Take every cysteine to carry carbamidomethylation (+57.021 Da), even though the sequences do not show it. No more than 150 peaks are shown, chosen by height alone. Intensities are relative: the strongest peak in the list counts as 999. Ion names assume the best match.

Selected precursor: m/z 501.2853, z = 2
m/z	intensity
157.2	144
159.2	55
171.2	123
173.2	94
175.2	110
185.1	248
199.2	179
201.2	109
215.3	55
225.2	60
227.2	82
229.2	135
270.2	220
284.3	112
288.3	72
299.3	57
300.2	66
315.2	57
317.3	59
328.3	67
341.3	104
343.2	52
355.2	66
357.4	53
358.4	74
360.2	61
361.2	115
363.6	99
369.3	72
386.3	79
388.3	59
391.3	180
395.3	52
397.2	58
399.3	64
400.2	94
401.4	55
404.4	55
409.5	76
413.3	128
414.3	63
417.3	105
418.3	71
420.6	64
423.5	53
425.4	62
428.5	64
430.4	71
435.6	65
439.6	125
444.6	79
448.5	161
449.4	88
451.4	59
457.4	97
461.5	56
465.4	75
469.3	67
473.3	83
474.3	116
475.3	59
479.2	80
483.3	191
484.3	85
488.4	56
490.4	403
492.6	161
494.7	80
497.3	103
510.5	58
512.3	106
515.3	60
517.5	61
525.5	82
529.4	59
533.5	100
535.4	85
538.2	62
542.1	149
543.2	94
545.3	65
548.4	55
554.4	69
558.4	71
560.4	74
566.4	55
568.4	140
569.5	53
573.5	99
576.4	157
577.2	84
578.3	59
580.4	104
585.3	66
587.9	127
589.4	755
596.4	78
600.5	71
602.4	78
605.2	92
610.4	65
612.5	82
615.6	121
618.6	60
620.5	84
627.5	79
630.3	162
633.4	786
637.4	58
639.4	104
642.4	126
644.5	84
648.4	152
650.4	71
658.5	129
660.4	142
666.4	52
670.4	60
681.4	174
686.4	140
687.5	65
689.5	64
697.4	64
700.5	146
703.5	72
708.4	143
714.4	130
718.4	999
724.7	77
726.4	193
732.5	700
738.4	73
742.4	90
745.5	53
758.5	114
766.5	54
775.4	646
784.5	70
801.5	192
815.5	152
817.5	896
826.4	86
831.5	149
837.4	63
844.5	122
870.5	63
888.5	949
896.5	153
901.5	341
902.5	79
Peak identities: 157.2 y1-H2O, 171.2 b2, 175.2 y1, 270.2 y2-H2O, 284.3 b3, 288.3 y2, 395.3 b4-H2O, 413.3 b4, 490.4 y4, 492.6 p-H2O^2+, 512.3 b5, 589.4 y5, 627.5 b6, 714.4 b7, 718.4 y6, 831.5 y7
Best candidate: AVIEVDSIR
How sure: 0.99
Monoisotopic mass: 1000.5553 Da; Mass error: +0.7 ppm; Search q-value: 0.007

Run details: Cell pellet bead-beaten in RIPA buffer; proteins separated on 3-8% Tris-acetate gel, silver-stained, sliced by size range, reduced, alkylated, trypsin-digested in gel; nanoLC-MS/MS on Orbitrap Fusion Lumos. Recorded for this sample: run type: fraction series; organism: Candidatus Nanohaloarchaeum antarcticus with Halorubrum lacusprofundi (enrichment co-culture); material: cells (whole cell protein extract); extract: SDS-PAGE gel slice, in-gel trypsin digest; fraction: gel slice 52-95 kDa. enzyme=trypsin. MS instrument: Orbitrap Fusion Lumos. Fragment tolerance: 0.5 m/z.